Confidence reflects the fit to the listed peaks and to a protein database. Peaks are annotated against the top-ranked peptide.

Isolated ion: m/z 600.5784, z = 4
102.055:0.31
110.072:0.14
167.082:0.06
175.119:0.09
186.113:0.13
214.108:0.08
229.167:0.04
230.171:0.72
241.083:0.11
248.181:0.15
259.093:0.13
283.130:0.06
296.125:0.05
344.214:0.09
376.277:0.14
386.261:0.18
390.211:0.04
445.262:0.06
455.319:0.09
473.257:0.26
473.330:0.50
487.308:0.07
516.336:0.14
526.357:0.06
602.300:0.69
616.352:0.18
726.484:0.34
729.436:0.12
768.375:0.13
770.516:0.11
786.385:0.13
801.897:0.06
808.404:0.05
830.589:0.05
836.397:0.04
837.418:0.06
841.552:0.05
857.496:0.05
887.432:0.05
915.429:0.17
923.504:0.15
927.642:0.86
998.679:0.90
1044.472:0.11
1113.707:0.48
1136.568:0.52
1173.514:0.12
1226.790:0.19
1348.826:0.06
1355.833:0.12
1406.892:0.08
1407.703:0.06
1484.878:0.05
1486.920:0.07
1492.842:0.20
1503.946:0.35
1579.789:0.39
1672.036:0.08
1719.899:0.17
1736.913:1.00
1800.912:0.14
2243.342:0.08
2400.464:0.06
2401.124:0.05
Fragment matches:
376.277: y1
473.330: y2
830.589: y3
927.642: y4
998.679: y5
1113.707: y6
1226.790: y7
1355.833: y8
1484.878: y9
344.214: b1
473.257: b2
602.300: b3
786.385: b5
915.429: b6
1044.472: b7
1173.514: b8
455.319: y2-18
768.375: b5-18
445.262: a2
887.432: a6
241.083: internal EE-18
259.093: internal EE
526.357: internal APK(tmt)
102.055: imm(E)
230.171: cleaved tag
Sequence: (tmt)-NEEPSEEEIDAPK(tmt)PK(tmt)
Est. probability: 0.99
Chemical formula: C96[13C]12H174N21[15N]3O36 | Monoisotopic mass: 2398.2836 Da | Precursor mass error: +0.4 ppm | Bond coverage: 13 of 14 | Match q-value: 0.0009 | Taxon: Homo sapiens

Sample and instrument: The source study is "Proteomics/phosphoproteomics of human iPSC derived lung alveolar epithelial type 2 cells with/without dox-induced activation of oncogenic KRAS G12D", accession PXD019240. The sample is from Homo sapiens. Conditions of this sample: strain: iPSC line with NKX2-1 GFP and SFTPC tdTomato reporters; material: iPSC-derived alveolar epithelial type 2 cells; genotype: doxycycline-inducible KRAS G12D in AAVS1; extract: whole proteome; tmt mix: doxycycline vs vehicle. The protease here was trypsin. Data were collected on Q Exactive HF-X. Charge deconvolution was applied to those fragments whose charge was readable.